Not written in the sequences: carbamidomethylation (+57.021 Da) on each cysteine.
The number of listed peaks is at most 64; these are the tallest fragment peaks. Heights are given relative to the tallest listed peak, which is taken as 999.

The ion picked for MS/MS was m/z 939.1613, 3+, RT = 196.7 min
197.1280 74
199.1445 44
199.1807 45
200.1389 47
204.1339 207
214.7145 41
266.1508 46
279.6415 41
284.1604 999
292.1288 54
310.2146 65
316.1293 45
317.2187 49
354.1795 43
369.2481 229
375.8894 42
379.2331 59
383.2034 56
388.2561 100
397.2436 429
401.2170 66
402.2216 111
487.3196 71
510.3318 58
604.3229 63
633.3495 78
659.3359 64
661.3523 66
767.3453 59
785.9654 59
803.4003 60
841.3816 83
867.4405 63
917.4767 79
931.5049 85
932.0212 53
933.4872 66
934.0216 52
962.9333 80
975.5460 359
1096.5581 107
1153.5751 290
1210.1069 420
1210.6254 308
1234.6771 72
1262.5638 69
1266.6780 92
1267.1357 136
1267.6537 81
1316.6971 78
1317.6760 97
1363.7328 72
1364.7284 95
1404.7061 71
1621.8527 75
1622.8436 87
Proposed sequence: SPVIIDNTNIQAWEMKPYVEVAIGK (high, 99%)
PTMs: none
Formula: C128H203N31O38S
Theoretical neutral mass: 2814.4626 Da
Intensity explained: 62%
Protein: NEDD4-binding protein 2-like 2 (N4BP2L2, Q92802)
Species: Homo sapiens
Precursor neutral mass: 2814.462 Da
Order not shown by the fragments: P2-V3, D6-N9, I10-A12, M15-K16, P17-E20, G24-K25
Matched peaks: 204.1339 [y2], 317.2187 [y3], 388.2561 [y4], 487.3196 [y5], 975.5460 [y9], 1234.6771 [y11], 1363.7328 [y12], 931.5049 [y16++], 1153.5751 [y20++], 1210.1069 [y21++], 1364.7284 [y24++], 284.1604 [b3], 397.2436 [b4], 510.3318 [b5], 1266.6780 [b12], 266.1508 [b3-H2O], 379.2331 [b4-H2O], 369.2481 [a4], 933.4872 [precursor-NH3+++], 197.1280 [int PV], 310.2146 [int PVI], 316.1293 [int WE], 659.3359 [int PYVEVA]

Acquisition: The sample derives from Homo sapiens. Experimental condition: strain: LoVo. The peptides come from proteins digested with trypsin. MS2 fragmentation method: HCD.